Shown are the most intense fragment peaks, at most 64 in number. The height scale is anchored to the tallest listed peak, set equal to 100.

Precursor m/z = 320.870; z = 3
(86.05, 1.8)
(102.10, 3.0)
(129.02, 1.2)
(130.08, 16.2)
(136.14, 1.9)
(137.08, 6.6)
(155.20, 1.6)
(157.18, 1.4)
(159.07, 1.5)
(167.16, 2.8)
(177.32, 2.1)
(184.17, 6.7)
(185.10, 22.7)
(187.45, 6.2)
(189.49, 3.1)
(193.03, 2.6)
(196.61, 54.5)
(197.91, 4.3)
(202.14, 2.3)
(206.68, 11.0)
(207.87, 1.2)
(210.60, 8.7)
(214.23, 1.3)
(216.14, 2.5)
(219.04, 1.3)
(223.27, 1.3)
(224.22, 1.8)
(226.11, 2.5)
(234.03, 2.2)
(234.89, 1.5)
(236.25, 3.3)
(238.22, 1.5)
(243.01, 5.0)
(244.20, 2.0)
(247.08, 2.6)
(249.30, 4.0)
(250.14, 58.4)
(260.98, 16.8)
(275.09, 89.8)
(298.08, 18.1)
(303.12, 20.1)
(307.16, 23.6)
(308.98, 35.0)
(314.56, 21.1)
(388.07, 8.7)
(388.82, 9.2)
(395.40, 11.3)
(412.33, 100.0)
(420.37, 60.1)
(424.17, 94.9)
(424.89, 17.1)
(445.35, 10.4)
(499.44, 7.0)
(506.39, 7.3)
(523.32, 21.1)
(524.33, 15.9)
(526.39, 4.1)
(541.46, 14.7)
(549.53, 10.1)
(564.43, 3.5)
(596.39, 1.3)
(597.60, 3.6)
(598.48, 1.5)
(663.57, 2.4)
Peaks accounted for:
y1+: 185.10
y2+: 298.08
y3+: 412.33
y3++: 206.68
y4+: 541.46
b2+: 236.25
b3+: 307.16
b4+: 420.37
b4++: 210.60
b5+: 549.53
b5++: 275.09
b6+: 663.57
b7++: 388.82
y1-H2O+: 167.16
y4-H2O+: 523.32
Candidates:
#1 K[Label:13C(6)15N(2)]VAIENLR[Label:13C(6)15N(4)] (99%)
PTMs: a heavy SILAC label on K1 and a heavy SILAC label on R8 | Elemental formula: C29[13C]12H75N7[15N]6O12 | Explained intensity: 45% | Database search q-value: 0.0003 | Protein: ATP-dependent 6-phosphofructokinase (pfkA, A6QHN3) | Location: 83-90 | Measured neutral mass: 959.588 Da | Order not shown by the fragments: K1-V2

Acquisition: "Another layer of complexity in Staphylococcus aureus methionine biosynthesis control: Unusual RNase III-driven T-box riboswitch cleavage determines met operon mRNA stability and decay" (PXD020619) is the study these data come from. Biological source: Staphylococcus aureus subsp. aureus str. Newman. Sample details: strain: Newman; material: cells; medium: chemically defined medium without methionine; treatment: methionine addition after methionine deprivation; dose: 10 mM methionine. The proteins were cleaved with trypsin. Fragments were measured at unit resolution, so match them within 0.5 m/z.